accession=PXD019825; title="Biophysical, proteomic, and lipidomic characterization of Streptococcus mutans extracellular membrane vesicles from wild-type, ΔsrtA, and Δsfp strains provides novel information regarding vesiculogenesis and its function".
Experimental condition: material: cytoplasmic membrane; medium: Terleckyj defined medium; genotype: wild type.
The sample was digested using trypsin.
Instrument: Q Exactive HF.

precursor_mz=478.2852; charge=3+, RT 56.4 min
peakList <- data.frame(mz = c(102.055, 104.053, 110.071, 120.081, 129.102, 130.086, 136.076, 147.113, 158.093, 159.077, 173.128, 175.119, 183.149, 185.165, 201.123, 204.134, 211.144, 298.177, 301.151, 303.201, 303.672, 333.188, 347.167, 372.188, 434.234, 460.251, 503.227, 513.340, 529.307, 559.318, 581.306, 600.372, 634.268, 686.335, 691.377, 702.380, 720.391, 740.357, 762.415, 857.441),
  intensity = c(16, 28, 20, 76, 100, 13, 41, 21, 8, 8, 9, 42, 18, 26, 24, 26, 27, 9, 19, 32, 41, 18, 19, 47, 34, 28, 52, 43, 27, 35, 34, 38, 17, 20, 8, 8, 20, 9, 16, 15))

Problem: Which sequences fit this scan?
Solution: KIVYESLSPLVGK [very high]

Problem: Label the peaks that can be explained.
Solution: E immonium = 102.055 | y1-H2O = 129.102 | y1-NH3 = 130.086 | Y immonium = 136.076 | y1 = 147.113 | y2 = 204.134 | internal LSP = 298.177 | y3 = 303.201 | y5 = 513.340 | y6 = 600.372 | b6-H2O = 702.380 | b6 = 720.391
Likely co-fragmented peptide: LGDKYYLFTASR, charge 3, m/z 478.59; its peaks: y1 = 175.119 | y3 = 333.188 | y4 = 434.234 | y5 = 581.306 | b6 = 740.357